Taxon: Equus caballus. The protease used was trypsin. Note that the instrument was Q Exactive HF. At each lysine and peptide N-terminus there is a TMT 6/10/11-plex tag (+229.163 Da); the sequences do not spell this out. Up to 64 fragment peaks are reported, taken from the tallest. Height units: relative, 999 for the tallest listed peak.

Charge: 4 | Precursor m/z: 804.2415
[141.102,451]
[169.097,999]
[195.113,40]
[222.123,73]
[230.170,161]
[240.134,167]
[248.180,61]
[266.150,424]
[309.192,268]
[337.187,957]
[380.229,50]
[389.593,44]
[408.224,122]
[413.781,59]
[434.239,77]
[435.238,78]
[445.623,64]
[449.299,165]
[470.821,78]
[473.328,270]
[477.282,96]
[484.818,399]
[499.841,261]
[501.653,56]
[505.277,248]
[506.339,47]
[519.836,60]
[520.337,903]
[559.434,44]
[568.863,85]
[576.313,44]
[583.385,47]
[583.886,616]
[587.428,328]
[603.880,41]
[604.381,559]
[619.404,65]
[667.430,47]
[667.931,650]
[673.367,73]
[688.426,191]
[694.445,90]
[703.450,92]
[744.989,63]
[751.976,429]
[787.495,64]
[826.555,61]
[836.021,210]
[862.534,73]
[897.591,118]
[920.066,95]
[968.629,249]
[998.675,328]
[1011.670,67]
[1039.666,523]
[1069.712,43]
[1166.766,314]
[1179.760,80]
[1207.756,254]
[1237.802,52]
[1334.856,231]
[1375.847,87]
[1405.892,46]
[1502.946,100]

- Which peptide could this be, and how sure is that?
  {"KPAAAAAPAPAPAPAPAPAPAPAKPK": 0.99}

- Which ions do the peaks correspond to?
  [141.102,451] int. PA-CO
[169.097,999] int. PA
[195.113,40] ?
[222.123,73] ?
[230.170,161] tag ion
[240.134,167] int. PAA
[248.180,61] ?
[266.150,424] int. PAP
[309.192,268] ?
[337.187,957] int. APAP
[380.229,50] ?
[389.593,44] y7(3+)
[408.224,122] ?
[413.781,59] b4(2+)
[434.239,77] int. PAPAP
[435.238,78] ?
[445.623,64] y9(3+)
[449.299,165] b5(2+)
[470.821,78] ?
[473.328,270] y2
[477.282,96] ?
[484.818,399] b6(2+)
[499.841,261] y5(2+)
[501.653,56] y11(3+)
[505.277,248] int. PAPAPA
[506.339,47] ?
[519.836,60] ?
[520.337,903] b7(2+)
[559.434,44] a1
[568.863,85] b8(2+)
[576.313,44] ?
[583.385,47] ?
[583.886,616] y7(2+)
[587.428,328] b1
[603.880,41] ?
[604.381,559] b9(2+)
[619.404,65] y8(2+)
[667.430,47] ?
[667.931,650] y9(2+)
[673.367,73] ?
[688.426,191] b11(2+)
[694.445,90] int. PAPAK
[703.450,92] y10(2+)
[744.989,63] ?
[751.976,429] y11(2+)
[787.495,64] y12(2+)
[826.555,61] b4
[836.021,210] y13(2+)
[862.534,73] ?
[897.591,118] b5
[920.066,95] y15(2+)
[968.629,249] b6
[998.675,328] y5
[1011.670,67] a7
[1039.666,523] b7
[1069.712,43] y6
[1166.766,314] y7
[1179.760,80] a9
[1207.756,254] b9
[1237.802,52] y8
[1334.856,231] y9
[1375.847,87] b11
[1405.892,46] y10
[1502.946,100] y11

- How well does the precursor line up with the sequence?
  That is an error of -6.3 ppm, since the calculated m/z is 804.2466.

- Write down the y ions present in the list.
  y2, y5, y6, y7, y8, y9, y10, y11, y12, y13 and y15.

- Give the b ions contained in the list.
  b1, b4, b5, b6, b7, b8, b9 and b11.